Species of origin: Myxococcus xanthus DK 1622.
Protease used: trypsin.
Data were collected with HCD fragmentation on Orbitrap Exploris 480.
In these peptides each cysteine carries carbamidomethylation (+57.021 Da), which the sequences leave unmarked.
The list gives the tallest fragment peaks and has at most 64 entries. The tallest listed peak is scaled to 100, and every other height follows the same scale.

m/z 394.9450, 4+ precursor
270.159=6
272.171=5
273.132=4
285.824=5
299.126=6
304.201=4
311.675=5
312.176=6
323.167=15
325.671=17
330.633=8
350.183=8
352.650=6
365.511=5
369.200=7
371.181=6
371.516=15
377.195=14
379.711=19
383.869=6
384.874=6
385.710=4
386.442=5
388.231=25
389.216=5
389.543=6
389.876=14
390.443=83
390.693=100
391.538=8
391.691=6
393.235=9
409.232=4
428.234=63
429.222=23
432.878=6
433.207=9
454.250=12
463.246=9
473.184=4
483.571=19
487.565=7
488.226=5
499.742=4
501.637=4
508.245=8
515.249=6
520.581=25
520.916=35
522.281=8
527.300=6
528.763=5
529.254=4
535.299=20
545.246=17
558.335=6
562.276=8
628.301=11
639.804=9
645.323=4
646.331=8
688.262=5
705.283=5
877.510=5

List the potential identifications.
QYNRCPLCGRPR
Est. probability: 0.99

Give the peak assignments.
  272.171 y2
  273.132 b4-NH3(2+)
  285.824 y7(3+)
  323.167 y5(2+)
  352.650 b5-H2O(2+)
  379.711 y6(2+)
  390.443 p-H2O(4+)
  390.693 p-NH3(4+)
  428.234 y7(2+)
  429.222 y10(3+)
  483.571 y11(3+)
  499.742 y8-NH3(2+)
  508.245 y8(2+)
  545.246 b4-NH3
  562.276 b4
  628.301 y5-NH3
  645.323 y5
  705.283 b5-NH3
Likely also present: VRHEQFGVGR, charge 3, m/z 395.55; its peaks: y4 388.231, b3 393.235, b4 522.281, y5 535.299